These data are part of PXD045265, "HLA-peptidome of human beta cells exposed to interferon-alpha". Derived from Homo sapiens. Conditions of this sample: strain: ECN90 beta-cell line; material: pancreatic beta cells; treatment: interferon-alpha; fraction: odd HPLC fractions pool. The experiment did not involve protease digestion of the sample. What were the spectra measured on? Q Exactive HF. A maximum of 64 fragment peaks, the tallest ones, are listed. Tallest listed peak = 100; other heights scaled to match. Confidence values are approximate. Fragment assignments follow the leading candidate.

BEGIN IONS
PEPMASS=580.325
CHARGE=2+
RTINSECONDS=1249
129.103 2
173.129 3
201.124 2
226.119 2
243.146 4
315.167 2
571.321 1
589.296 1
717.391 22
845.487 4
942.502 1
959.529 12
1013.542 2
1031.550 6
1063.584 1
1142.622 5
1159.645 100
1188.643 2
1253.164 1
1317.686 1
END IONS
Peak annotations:
717.39  y6
845.49  y7 +K
959.53  y8 +N
201.12  b2 +SI
315.17  b3 +N
1013.54  b9
129.10  y1-H2O
942.50  y8-NH3
173.13  a2
571.32  parent-H2O++
1159.65  parent
Rank 1: SINKPTSERK
Probability: 90%
Mods: none
Theoretical neutral mass: 1158.6357 Da
Matched intensity: 86%
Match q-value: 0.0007
Protein match: Kinetochore protein NDC80 homolog (NDC80, O14777)
Species: Homo sapiens
Observed mass: 1158.635 Da